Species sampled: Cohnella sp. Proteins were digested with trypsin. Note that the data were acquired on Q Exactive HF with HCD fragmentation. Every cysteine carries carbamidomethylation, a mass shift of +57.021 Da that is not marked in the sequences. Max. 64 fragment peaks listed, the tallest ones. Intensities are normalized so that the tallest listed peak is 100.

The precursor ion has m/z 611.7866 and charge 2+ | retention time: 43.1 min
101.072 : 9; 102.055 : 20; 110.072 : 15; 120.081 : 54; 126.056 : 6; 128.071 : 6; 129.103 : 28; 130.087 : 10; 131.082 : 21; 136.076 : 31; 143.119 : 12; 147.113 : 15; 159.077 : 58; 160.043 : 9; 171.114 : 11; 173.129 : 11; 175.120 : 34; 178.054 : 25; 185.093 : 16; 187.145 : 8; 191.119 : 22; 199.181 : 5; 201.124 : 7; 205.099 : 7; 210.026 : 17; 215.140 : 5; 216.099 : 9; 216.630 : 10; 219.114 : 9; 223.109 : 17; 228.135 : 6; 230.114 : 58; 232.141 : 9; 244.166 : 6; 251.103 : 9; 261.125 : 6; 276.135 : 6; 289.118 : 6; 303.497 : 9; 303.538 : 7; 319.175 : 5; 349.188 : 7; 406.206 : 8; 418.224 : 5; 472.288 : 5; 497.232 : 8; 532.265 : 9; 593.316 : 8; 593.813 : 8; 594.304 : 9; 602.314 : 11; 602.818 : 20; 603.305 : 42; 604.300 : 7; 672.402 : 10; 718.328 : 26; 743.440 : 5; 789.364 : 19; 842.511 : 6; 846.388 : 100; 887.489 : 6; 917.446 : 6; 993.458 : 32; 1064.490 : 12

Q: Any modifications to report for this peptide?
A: None.

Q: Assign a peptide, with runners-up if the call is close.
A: {"SAAFGADANWGR": "99%"}

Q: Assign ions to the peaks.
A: {"y8": 846.388, "b3": 230.114, "b2": 159.077, "immonium F": 120.081, "y5": 603.305, "y1": 175.120, "y9": 993.458, "y6": 718.328, "int(AF-CO)": 191.119, "a2": 131.082, "y7": 789.364, "y10": 1064.490, "int(AF)": 219.114, "y2": 232.141, "y4": 532.265, "y9^2": 497.232, "int(FG)": 205.099, "int(AFG)": 276.135, "y3": 418.224}

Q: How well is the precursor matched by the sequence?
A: Error in ppm: +4.9 (calculated m/z 611.7836).

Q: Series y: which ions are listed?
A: y1, y2, y3, y4, y5, y6, y7, y8, y9 and y10.